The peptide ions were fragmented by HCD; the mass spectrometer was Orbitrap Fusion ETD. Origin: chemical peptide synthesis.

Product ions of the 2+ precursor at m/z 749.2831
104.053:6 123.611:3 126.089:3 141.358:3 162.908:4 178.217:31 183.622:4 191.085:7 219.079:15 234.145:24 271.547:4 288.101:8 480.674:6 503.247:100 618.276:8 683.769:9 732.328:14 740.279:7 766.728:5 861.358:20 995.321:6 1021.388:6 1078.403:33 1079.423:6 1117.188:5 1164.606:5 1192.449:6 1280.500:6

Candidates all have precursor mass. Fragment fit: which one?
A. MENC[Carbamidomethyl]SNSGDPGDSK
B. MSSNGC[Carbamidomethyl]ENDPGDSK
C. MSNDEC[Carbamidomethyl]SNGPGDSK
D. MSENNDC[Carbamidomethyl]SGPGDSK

The answer is B.

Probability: 99%
Peak annotations:
y(2) 234.145
y(5) 503.247
y(6) 618.276
y(8) 861.358
y(9) 1021.388
y(10) 1078.403
y(11) 1192.449
y(13)^2 683.769
b(2) 219.079
b(9) 995.321
b(3)-18 288.101
a(2) 191.085
prec-18^2 740.279
imm(M) 104.053